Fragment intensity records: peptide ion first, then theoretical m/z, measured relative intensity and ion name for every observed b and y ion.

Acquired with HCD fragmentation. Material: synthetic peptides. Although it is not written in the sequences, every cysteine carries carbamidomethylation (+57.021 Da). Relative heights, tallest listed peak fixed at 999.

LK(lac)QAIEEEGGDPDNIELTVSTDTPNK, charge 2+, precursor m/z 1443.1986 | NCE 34
ion at 261.156, 144 <y2>;
ion at 314.207, 999 <b2>;
ion at 358.208, 750 <y3>;
ion at 442.266, 615 <b3>;
ion at 459.256, 490 <y4>;
ion at 513.303, 901 <b4>;
ion at 675.331, 201 <y6>;
ion at 755.430, 177 <b6>;
ion at 762.363, 682 <y7>;
ion at 861.431, 300 <y8>;
ion at 962.463, 395 <b17++>;
ion at 962.479, 395 <y9>;
ion at 1643.812, 258 <y15>

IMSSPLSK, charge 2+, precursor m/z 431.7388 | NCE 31
ion at 147.113, 87 <y1>;
ion at 234.145, 97 <y2>;
ion at 245.132, 172 <b2>;
ion at 332.164, 11 <b3>;
ion at 419.196, 12 <b4>;
ion at 444.282, 431 <y4>;
ion at 516.249, 3 <b5>;
ion at 531.314, 102 <y5>;
ion at 618.346, 999 <y6>;
ion at 749.386, 488 <y7>

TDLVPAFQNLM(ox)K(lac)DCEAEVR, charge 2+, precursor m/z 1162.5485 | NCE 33
ion at 175.119, 165 <y1>;
ion at 217.082, 563 <b2>;
ion at 274.187, 223 <y2>;
ion at 330.166, 999 <b3>;
ion at 403.230, 97 <y3>;
ion at 429.234, 97 <b4>;
ion at 474.267, 187 <y4>;
ion at 603.310, 59 <y5>;
ion at 997.969, 25 <y16++>;
ion at 1721.787, 71 <b14>

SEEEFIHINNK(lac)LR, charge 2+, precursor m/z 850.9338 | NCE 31
ion at 175.119, 999 <y1>;
ion at 217.082, 195 <b2>;
ion at 288.203, 347 <y2>;
ion at 346.124, 317 <b3>;
ion at 415.248, 19 <y6++>;
ion at 475.167, 481 <b4>;
ion at 483.778, 147 <y7++>;
ion at 488.319, 25 <y3>;
ion at 602.362, 18 <y4>;
ion at 622.235, 118 <b5>;
ion at 678.375, 88 <y10++>;
ion at 716.405, 254 <y5>;
ion at 735.320, 90 <b6>;
ion at 742.896, 243 <y11++>;
ion at 807.418, 380 <y12++>;
ion at 829.489, 382 <y6>;
ion at 872.378, 129 <b7>;
ion at 966.548, 743 <y7>;
ion at 985.463, 44 <b8>;
ion at 1079.632, 314 <y8>;
ion at 1226.700, 100 <y9>;
ion at 1413.664, 36 <b11>;
ion at 1526.749, 89 <b12>

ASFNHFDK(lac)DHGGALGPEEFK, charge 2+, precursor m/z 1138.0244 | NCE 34
ion at 147.113, 153 <y1>;
ion at 294.181, 579 <y2>;
ion at 423.224, 150 <y3>;
ion at 557.247, 423 <b5>;
ion at 649.319, 473 <y5>;
ion at 693.297, 237 <b12++>;
ion at 704.315, 207 <b6>;
ion at 706.341, 999 <y6>;
ion at 728.816, 245 <b13++>;
ion at 813.868, 233 <b15++>;
ion at 819.342, 290 <b7>;
ion at 819.425, 361 <y7>;
ion at 928.434, 153 <y16++>;
ion at 947.483, 256 <y9>;
ion at 1004.505, 452 <y10>;
ion at 1134.485, 460 <b9>;
ion at 1141.564, 468 <y11>;
ion at 1271.544, 190 <b10>;
ion at 1385.587, 203 <b12>;
ion at 1569.708, 210 <b14>;
ion at 1571.734, 332 <y14>;
ion at 1626.729, 178 <b15>;
ion at 1718.802, 227 <y15>

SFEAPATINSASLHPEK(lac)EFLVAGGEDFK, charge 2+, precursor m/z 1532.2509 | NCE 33
ion at 147.113, 130 <y1>;
ion at 235.108, 381 <b2>;
ion at 294.181, 561 <y2>;
ion at 364.150, 412 <b3>;
ion at 409.208, 219 <y3>;
ion at 435.187, 215 <b4>;
ion at 532.240, 112 <b5>;
ion at 538.251, 99 <y4>;
ion at 595.272, 158 <y5>;
ion at 652.294, 682 <y6>;
ion at 704.325, 90 <b7>;
ion at 723.331, 999 <y7>;
ion at 817.409, 93 <b8>;
ion at 822.399, 366 <y8>;
ion at 935.483, 224 <y9>;
ion at 1082.552, 203 <y10>;
ion at 1231.116, 77 <y22++>;
ion at 1315.161, 278 <y24++>;
ion at 1350.679, 107 <y25++>;
ion at 1411.710, 111 <y12>;
ion at 1426.696, 368 <b14>;
ion at 1637.806, 880 <y14>;
ion at 1774.865, 172 <y15>

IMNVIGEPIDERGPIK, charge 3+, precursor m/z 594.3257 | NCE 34
ion at 147.113, 161 <y1>;
ion at 245.132, 251 <b2>;
ion at 260.197, 12 <y2>;
ion at 350.211, 41 <y6++>;
ion at 357.250, 12 <y3>;
ion at 359.175, 294 <b3>;
ion at 407.725, 12 <y7++>;
ion at 414.271, 39 <y4>;
ion at 458.243, 83 <b4>;
ion at 464.267, 15 <y8++>;
ion at 512.793, 796 <y9++>;
ion at 570.372, 60 <y5>;
ion at 571.327, 22 <b5>;
ion at 577.314, 62 <y10++>;
ion at 605.825, 293 <y11++>;
ion at 662.367, 433 <y12++>;
ion at 699.415, 288 <y6>;
ion at 711.901, 80 <y13++>;
ion at 768.923, 117 <y14++>;
ion at 814.442, 228 <y7>;
ion at 834.443, 65 <y15++>;
ion at 927.526, 98 <y8>;
ion at 1024.579, 999 <y9>;
ion at 1082.555, 43 <b10>;
ion at 1153.621, 80 <y10>;
ion at 1210.643, 590 <y11>;
ion at 1323.727, 207 <y12>

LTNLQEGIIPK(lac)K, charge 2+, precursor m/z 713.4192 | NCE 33
ion at 147.113, 80 <y1>;
ion at 215.139, 59 <b2>;
ion at 329.182, 182 <b3>;
ion at 347.229, 83 <y2>;
ion at 442.266, 44 <b4>;
ion at 444.282, 999 <y3>;
ion at 557.366, 114 <y4>;
ion at 570.325, 17 <b5>;
ion at 670.450, 13 <y5>;
ion at 727.471, 95 <y6>;
ion at 756.389, 20 <b7>;
ion at 856.514, 86 <y7>;
ion at 869.473, 18 <b8>;
ion at 984.572, 71 <y8>;
ion at 1097.656, 25 <y9>;
ion at 1211.699, 36 <y10>;
ion at 1312.747, 13 <y11>

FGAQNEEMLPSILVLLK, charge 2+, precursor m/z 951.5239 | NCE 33
ion at 147.113, 162 <y1>;
ion at 205.097, 428 <b2>;
ion at 260.197, 164 <y2>;
ion at 276.134, 241 <b3>;
ion at 373.281, 298 <y3>;
ion at 404.193, 177 <b4>;
ion at 472.349, 257 <y4>;
ion at 518.236, 37 <b5>;
ion at 585.433, 219 <y5>;
ion at 647.278, 42 <b6>;
ion at 776.321, 43 <b7>;
ion at 785.549, 33 <y7>;
ion at 882.602, 999 <y8>;
ion at 907.361, 46 <b8>;
ion at 995.686, 268 <y9>;
ion at 1020.445, 109 <b9>;
ion at 1126.727, 266 <y10>;
ion at 1255.769, 266 <y11>;
ion at 1384.812, 103 <y12>;
ion at 1498.855, 144 <y13>

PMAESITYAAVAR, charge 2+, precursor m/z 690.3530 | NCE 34
ion at 175.119, 261 <y1>;
ion at 229.101, 494 <b2>;
ion at 246.156, 60 <y2>;
ion at 300.138, 308 <b3>;
ion at 345.224, 33 <y3>;
ion at 416.262, 60 <y4>;
ion at 429.180, 165 <b4>;
ion at 487.299, 104 <y5>;
ion at 516.212, 96 <b5>;
ion at 650.362, 220 <y6>;
ion at 751.410, 540 <y7>;
ion at 864.494, 239 <y8>;
ion at 951.526, 652 <y9>;
ion at 1080.568, 339 <y10>;
ion at 1151.605, 999 <y11>;
ion at 1282.646, 315 <y12>

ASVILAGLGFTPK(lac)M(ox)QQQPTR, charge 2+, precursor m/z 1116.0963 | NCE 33
ion at 159.076, 43 <b2>;
ion at 175.119, 177 <y1>;
ion at 258.145, 539 <b3>;
ion at 371.229, 589 <b4>;
ion at 373.219, 564 <y3>;
ion at 484.313, 138 <b5>;
ion at 501.278, 125 <y4>;
ion at 555.350, 114 <b6>;
ion at 612.372, 235 <b7>;
ion at 629.337, 94 <y5>;
ion at 725.456, 74 <b8>;
ion at 757.395, 169 <y6>;
ion at 904.431, 108 <y7>;
ion at 1201.599, 999 <y9>;
ion at 1302.647, 470 <y10>;
ion at 1449.715, 279 <y11>;
ion at 1506.737, 660 <y12>;
ion at 1619.821, 96 <y13>;
ion at 1676.842, 248 <y14>;
ion at 1747.880, 187 <y15>;
ion at 1860.964, 77 <y16>